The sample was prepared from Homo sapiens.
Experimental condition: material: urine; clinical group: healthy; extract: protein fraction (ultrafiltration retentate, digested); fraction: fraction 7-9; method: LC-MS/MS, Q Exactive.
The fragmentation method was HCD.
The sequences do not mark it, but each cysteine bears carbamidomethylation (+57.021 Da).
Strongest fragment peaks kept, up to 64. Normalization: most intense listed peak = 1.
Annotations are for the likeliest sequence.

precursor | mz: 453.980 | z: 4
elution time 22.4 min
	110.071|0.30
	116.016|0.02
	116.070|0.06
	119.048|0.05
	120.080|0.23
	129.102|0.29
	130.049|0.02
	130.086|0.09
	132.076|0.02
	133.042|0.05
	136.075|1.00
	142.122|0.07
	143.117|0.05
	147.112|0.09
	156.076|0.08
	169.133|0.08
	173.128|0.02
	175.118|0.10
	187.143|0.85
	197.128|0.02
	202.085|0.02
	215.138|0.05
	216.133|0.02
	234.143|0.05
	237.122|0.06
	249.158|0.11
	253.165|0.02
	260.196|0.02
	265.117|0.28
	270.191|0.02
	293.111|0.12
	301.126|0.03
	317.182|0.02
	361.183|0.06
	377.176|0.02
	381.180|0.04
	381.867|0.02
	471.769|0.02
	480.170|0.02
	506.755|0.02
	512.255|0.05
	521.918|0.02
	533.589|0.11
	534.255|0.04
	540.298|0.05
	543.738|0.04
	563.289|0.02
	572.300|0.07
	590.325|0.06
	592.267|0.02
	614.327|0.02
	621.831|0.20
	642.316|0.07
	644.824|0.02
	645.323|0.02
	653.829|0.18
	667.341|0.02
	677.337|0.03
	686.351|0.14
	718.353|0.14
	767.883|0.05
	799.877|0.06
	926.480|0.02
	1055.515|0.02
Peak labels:
147.112 → y(1)
234.143 → y(2)
381.180 → y(3)
572.300 → y(9)^2
381.867 → y(9)^3
653.829 → y(10)^2
718.353 → y(11)^2
799.877 → y(12)^2
533.589 → y(12)^3
215.138 → b(2)
129.102 → y(1)-18
130.086 → y(1)-17
216.133 → y(2)-18
317.182 → y(3)-64
540.298 → y(9)-64^2
563.289 → y(9)-18^2
621.831 → y(10)-64^2
644.824 → y(10)-18^2
645.323 → y(10)-17^2
686.351 → y(11)-64^2
767.883 → y(12)-64^2
197.128 → b(2)-18
187.143 → a(2)
265.117 → internal-YE-28
293.111 → internal-YE
301.126 → internal-YH
110.071 → immonium H
136.075 → immonium Y
Suggested sequence: TIYEYHRVELQM(+15.99)SK, 99%
Molecular formula: C80H125N21O25S | Bond coverage: 7 of 13 | Neutral mass: 1811.891 Da | Stretches of unproven order: T1-I2, H6-Q11